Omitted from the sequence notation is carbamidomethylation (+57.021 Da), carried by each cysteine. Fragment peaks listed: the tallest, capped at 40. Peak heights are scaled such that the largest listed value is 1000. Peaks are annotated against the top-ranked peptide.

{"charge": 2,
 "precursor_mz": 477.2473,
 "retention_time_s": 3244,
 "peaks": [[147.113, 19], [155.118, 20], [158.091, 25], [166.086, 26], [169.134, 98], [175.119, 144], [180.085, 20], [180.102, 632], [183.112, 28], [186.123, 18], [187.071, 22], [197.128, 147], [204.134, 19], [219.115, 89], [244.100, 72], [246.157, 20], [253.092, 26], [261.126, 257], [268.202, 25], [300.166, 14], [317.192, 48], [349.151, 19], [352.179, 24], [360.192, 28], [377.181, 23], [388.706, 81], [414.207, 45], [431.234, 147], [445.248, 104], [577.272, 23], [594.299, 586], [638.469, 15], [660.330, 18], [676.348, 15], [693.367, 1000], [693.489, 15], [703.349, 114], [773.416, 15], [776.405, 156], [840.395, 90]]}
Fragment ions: 175.12 y1; 246.16 y2; 317.19 y3; 431.23 y4; 594.30 y5; 693.37 y6; 840.40 y7; 261.13 b2; 360.19 b3; 158.09 y1-NH3; 300.17 y3-NH3; 414.21 y4-NH3; 577.27 y5-NH3; 776.41 y7-CH4SO; 197.13 b2-CH4SO; 445.25 precursor-CH4SO++; 349.15 internal YNA; 377.18 internal VYN
Match: LM(ox)VYNAAR (prob. 0.99)
PTMs: oxidation on M2; Precursor mass error: +0.0 ppm; Intensity explained: 67%; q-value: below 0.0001; Residues the ladder does not order: none

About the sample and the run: Sample conditions: organism: Bdellovibrio bacteriovorus; material: cells; extract: whole cell extract; method: Q Exactive, HCD, 120 min gradient. Protease used: trypsin. Fragmentation technique: HCD.